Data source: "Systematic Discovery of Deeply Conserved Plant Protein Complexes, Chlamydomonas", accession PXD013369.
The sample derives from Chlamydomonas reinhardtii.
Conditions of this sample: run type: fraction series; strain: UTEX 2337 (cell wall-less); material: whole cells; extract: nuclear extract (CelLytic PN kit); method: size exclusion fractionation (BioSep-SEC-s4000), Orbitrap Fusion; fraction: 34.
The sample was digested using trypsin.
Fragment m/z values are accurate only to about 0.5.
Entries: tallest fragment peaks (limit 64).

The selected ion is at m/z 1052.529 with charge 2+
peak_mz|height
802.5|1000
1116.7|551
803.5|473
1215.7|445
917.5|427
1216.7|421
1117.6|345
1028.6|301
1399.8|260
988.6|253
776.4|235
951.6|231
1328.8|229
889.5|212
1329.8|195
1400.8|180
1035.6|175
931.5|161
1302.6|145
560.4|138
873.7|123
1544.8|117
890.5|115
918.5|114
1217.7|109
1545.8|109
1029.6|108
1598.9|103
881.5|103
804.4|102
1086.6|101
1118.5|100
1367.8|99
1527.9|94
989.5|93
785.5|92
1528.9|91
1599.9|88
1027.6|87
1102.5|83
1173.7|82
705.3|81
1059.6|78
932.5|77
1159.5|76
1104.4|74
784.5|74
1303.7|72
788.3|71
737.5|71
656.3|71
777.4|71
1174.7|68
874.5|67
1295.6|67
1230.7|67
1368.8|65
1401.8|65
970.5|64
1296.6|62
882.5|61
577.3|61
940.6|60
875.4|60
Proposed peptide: AAEAYAQAIVAQDPNSATGKK (prob. 99%)
Calculated mass: 2103.0596 Da
Explained intensity: 72%
Backbone bonds with an ion: 10 of 20
Fragment assignments: b6+ = 577.3, b7+ = 705.3, b8+ = 776.4, b8+ iso1 = 777.4, y8-H2O+ = 784.5, y8-NH3+ = 785.5, y8+ = 802.5, y8+ iso1 = 803.5, y17++ = 881.5, b9+ = 889.5, b9+ iso1 = 890.5, y9+ = 917.5, y9+ iso1 = 918.5, b10-H2O+ = 970.5, b10+ = 988.6, b10+ iso1 = 989.5, y10-H2O+ = 1027.6, y10-NH3+ = 1028.6, y10-NH3+ iso1 = 1029.6, b11+ = 1059.6, y11+ = 1116.7, y11+ iso1 = 1117.6, y12+ = 1215.7, y12+ iso1 = 1216.7, b13+ = 1302.6, b13+ iso1 = 1303.7, y13+ = 1328.8, y13+ iso1 = 1329.8, y14+ = 1399.8, y14+ iso1 = 1400.8, y15+ = 1527.9, y15+ iso1 = 1528.9, y16+ = 1598.9, y16+ iso1 = 1599.9